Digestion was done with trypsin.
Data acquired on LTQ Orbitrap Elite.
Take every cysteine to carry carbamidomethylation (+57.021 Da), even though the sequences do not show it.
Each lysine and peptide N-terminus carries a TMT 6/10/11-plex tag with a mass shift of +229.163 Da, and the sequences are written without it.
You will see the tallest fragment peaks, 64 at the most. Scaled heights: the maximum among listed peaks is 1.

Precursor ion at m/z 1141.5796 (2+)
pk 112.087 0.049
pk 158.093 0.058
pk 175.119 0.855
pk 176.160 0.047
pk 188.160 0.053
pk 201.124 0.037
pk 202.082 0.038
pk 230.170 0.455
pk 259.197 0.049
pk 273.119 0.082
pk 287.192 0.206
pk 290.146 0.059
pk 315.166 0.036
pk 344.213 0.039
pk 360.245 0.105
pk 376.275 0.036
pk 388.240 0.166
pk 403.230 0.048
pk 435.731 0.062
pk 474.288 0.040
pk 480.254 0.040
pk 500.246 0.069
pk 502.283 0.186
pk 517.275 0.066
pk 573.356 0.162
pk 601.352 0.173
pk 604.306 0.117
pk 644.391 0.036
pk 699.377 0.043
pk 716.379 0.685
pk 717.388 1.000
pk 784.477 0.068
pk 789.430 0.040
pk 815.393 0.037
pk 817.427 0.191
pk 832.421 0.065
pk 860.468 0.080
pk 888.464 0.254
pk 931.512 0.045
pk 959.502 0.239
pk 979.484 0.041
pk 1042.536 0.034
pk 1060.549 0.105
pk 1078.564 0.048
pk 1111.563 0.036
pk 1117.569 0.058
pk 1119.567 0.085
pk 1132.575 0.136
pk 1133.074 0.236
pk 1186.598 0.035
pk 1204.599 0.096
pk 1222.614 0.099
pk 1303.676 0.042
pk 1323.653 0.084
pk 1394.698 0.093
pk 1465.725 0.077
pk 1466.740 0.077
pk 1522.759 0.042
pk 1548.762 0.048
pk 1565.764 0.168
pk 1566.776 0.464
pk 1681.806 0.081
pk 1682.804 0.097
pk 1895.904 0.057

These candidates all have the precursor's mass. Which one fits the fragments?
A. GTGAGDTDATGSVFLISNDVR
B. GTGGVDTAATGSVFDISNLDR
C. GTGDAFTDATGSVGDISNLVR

Choice B, GTGGVDTAATGSVFDISNLDR. b and y ions matched to peaks: 3 for A, 28 for B and 4 for C.

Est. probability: 0.99
Peak identities: y6 717.39; y1 175.12; b6 716.38; y15 1566.78; intact tag 230.17; b8 888.46; b9 959.50; parent-NH3^2 1133.07; b1 287.19; b7 817.43; b4 502.28; b5 601.35; b15 1565.76; b2 388.24; a5 573.36; parent-H2O^2 1132.58; y5 604.31; b10 1060.55; a2 360.25; y11 1222.61; y16 13C 1682.80; b12 1204.60; y13 1394.70; y12 1323.65; y2-NH3 273.12; y16 1681.81; a8 860.47; y14 13C 1466.74; y14 1465.73; y4-NH3 500.25; y4 517.28; y7 832.42; y2 290.15; y1-NH3 158.09; b11 1117.57; a1 259.20; R-NH3 immonium 112.09; y3 403.23; y9 1078.56; y15-H2O 1548.76; a9 931.51; y6-H2O 699.38; b13 1303.68; y8 979.48; a4 474.29; a7 789.43; internal SN 202.08; internal IS 201.12; y7-NH3 815.39; internal ISN 315.17; b12-H2O 1186.60; b10-H2O 1042.54